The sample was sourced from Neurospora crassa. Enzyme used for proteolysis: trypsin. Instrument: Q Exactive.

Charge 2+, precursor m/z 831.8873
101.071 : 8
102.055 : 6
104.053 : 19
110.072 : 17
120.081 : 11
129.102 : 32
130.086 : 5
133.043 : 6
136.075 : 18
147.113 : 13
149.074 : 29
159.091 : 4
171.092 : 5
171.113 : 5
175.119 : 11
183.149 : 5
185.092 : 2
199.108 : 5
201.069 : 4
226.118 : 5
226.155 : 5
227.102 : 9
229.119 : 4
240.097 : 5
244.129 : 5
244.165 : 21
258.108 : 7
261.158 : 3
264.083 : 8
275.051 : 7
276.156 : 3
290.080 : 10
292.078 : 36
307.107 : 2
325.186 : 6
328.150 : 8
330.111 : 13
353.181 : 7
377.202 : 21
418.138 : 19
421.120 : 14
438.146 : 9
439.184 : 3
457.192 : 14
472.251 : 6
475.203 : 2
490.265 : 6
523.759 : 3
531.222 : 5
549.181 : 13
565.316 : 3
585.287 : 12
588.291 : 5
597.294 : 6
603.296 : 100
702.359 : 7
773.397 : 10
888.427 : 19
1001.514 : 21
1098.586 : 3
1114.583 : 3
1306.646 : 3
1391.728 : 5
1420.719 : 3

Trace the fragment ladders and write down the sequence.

The 2+ precursor at m/z 831.8873 corresponds to a neutral mass of 1661.760 Da.

y series, C-terminal end first, starting from the mass of water plus a proton (19.018):
y1 147.113: +128.095 = K
y2 276.156: +129.043 = E
y3 377.202: +101.046 = T
y5 603.296: +226.094 = a gap (could be E + P, in either order)
y6 702.359: +99.063 = V
y7 773.397: +71.038 = A
y8 888.427: +115.030 = D
y9 1001.514: +113.087 = L/I
y10 1114.583: +113.069 = L/I
Going from the last y ion to the whole peptide (MH+): 548.18 = an unread stretch

From the N-terminus, the b series, with one proton (1.007) as its origin:
b2 292.078: +291.071 = a gap (could be C(+57.02) + M, in either order)
b3 421.120: +129.042 = E
b4 549.181: +128.061 = Q

Reading, N- to C-terminus: [gap 291.071]EQLLDAV[gap 226.094]TEK (unresolved stretches are given as masses). Any L could be I.

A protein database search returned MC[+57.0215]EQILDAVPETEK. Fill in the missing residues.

MC[+57.0215] weighs 291.071, for the gap of 291.071.
PE weighs 226.095, for the gap of 226.094.
Total: 1661.764 Da calculated, 1661.760 Da from the precursor.

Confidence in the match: confident
Assignments:
603.296  y5
292.078  b2
129.102  y1-H2O
377.202  y3
1001.514  y9
104.053  imm(M)
418.138  int(C[+57.0215]EQ)
888.427  y8
457.192  int(PETE)
421.120  b3
147.113  y1
549.181  b4
585.287  y5-H2O
773.397  y7
290.080  int(C[+57.0215]E)
227.102  int(PE)
101.071  imm(Q)
328.150  int(PET)
264.083  a2
258.108  int(EQ)
702.359  y6
102.055  imm(E)
133.043  imm(C(cam))
531.222  int(C[+57.0215]EQI)
240.097  int(EQ-H2O)
199.108  int(PE-CO)
130.086  y1-NH3
171.113  int(AV)
229.119  int(LD)
276.156  y2
1114.583  y10